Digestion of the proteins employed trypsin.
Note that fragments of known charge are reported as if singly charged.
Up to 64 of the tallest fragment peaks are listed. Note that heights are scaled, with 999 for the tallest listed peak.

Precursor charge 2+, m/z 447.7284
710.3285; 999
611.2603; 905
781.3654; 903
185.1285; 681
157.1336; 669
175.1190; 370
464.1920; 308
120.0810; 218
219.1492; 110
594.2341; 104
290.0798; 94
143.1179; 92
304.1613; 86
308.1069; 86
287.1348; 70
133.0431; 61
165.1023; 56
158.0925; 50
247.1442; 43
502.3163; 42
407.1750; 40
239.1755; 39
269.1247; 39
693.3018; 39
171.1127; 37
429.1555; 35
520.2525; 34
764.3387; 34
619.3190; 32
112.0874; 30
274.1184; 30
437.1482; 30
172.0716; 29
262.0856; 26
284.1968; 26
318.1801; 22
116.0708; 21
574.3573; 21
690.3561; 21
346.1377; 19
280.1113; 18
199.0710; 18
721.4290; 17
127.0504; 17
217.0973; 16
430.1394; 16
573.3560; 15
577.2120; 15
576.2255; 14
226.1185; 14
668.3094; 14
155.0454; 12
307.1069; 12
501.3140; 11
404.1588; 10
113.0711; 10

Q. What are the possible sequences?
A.
1. IAVFC(cam)ER (high)

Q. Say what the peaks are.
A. 710.3285 y5+; 611.2603 y4+; 781.3654 y6+; 185.1285 b2+; 157.1336 a2+; 175.1190 y1+; 464.1920 y3+; 120.0810 immonium F; 219.1492 int. VF-CO; 594.2341 y4-NH3+; 290.0798 int. C(cam)E; 143.1179 int. AV-CO; 304.1613 y2+; 308.1069 int. FC(cam); 287.1348 y2-NH3+; 133.0431 immonium C(cam); 158.0925 y1-NH3+; 247.1442 int. VF; 407.1750 int. VFC(cam); 693.3018 y5-NH3+; 171.1127 int. AV; 764.3387 y6-NH3+; 112.0874 immonium R-NH3; 437.1482 int. FC(cam)E; 262.0856 int. C(cam)E-CO; 284.1968 b3+; 318.1801 int. AVF; 280.1113 int. FC(cam)-CO

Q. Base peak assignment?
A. The peak at m/z 710.3285 is the ion y5+, which here means the last 5 residues (VFCER), charge 1+.

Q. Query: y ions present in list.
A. y1, y2, y3, y4, y5 and y6.

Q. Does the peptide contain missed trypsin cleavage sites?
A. Missed cleavages: none.